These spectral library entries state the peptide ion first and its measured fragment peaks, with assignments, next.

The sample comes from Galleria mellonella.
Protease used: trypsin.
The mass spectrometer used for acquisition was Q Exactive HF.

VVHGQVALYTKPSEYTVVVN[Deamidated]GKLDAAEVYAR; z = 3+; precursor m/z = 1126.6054
314.136 83 int(PSE)
323.148 88 int(HGQ)
336.204 392 b3
410.248 83
493.256 94
508.291 101 y4
521.286 421 b5
592.364 87
596.818 93 y11++
606.335 93
620.356 315 b6
637.325 91 y5
654.335 136 y12++
691.395 334 b7
708.375 99 y6
753.405 77 y14++
773.362 72
779.406 377 y7
804.475 394 b8
870.454 80
878.454 136 b16-H2O++
887.462 111 b16++
894.438 192 y8
927.990 169 b17-H2O++
936.994 111 b17++
937.497 144 b17++ M+1
960.474 214
967.539 200 b9
986.535 160 b18++
1007.516 251 y9
1025.022 103
1050.570 80 b10-H2O
1051.581 108
1060.557 157 y29+++
1068.593 135 b10
1069.568 95
1074.064 266
1074.556 413
1083.040 94 y20-NH3++
1091.555 132 y20++
1121.264 130
1135.606 121 y10
1147.607 128
1155.607 90 y21++
1192.635 722 y11
1196.675 135 b11
1206.142 86 y22++
1214.617 79
1288.664 117
1307.661 999 y12
1379.738 126 y25++
1406.734 654 y13
1429.759 72
1487.752 97
1488.780 108 y14-NH3
1505.796 311 y14
1522.301 180
1523.284 96
1605.893 87
1722.859 76
1869.978 85
1920.947 93
1972.119 74
2182.109 128 y20
Match probability: 0.99

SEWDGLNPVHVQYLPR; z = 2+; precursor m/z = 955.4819
217.083 92 b2
237.135 42 int(VH)
255.146 87 y2-NH3
272.172 230 y2
285.087 53
285.146 37
286.140 40 int(DGL)
302.115 94 int(WD)
334.189 44 int(PVH)
342.108 37
359.135 100 int(WDG)
371.119 35
385.256 82 y3
403.163 45 b3
456.759 78
484.203 33
518.187 37 b4
548.320 117 y4
554.819 137 y9++
557.198 52 b5-H2O
569.242 44
575.210 97 b5
586.257 61
611.837 56 y10++
612.343 80 y10++ M+1
641.343 32
660.297 73 a6
670.282 40 b6-H2O
676.379 300 y5
688.296 69 b6
696.891 85 y12++
697.393 148
724.382 44 int(PVHVQY)
775.448 292 y6
785.319 47 b7-NH3
802.337 46 b7
837.471 41
838.457 55
839.435 51
847.945 95
912.507 483 y7
946.979 44 p-NH3++
947.477 59 p-NH3++ M+1
1011.576 92 y8
1091.606 39 y9-NH3
1108.631 976 y9
1109.632 999 y9 M+1
1135.520 66 b10
1205.663 42
1206.638 49
1222.672 365 y10
1223.675 402 y10 M+1
1233.649 63
1234.638 75
1235.619 55
1236.591 33
1335.747 41 y11
1336.765 59
1337.788 36
1392.781 119 y12
1393.780 129 y12 M+1
1507.802 80 y13
1508.812 119 y13 M+1
1639.801 40
Match probability: 0.99